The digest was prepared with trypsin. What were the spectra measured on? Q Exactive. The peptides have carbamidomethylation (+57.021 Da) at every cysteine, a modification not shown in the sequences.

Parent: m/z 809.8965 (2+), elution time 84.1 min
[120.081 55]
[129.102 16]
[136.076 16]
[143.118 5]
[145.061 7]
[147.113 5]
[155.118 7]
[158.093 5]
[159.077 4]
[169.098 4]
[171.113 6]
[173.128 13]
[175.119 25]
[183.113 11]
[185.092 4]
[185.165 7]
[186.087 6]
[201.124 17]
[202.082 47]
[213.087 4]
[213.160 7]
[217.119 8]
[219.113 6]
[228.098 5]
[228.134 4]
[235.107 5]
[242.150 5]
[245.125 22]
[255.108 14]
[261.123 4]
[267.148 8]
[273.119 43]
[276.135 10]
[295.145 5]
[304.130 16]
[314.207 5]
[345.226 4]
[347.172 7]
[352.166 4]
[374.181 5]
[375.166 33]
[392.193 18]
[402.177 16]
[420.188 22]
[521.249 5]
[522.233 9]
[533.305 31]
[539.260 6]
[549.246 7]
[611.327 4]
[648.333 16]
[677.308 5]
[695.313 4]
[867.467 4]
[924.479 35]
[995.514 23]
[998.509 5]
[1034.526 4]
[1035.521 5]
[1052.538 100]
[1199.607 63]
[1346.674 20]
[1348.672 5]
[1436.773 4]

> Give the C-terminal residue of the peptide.
R = arginine.

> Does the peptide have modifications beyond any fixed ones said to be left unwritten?
Modifications to report: none.

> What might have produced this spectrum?
SGGAFFGALYDSTGLR (99%)

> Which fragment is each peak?
1052.538,y(10)
1199.607,y(11)
120.081,imm(F)
202.082,b(3)
273.119,b(4)
924.479,y(8)
533.305,y(5)
175.119,y(1)
995.514,y(9)
420.188,b(5)
245.125,a(4)
1346.674,y(12)
392.193,a(5)
648.333,y(6)
136.076,imm(Y)
402.177,b(5)-H2O
255.108,b(4)-H2O
276.135,internal GAF
267.148,internal FF-CO
145.061,b(2)
549.246,b(6)-H2O
171.113,internal GL
186.087,internal GGA
219.113,internal AF
677.308,b(8)-H2O
143.118,internal GL-CO
1035.521,y(10)-NH3
295.145,internal FF
242.150,internal GAL
158.093,y(1)-NH3
159.077,internal TG
695.313,b(8)
345.226,y(3)
352.166,internal FFG
1034.526,y(10)-H2O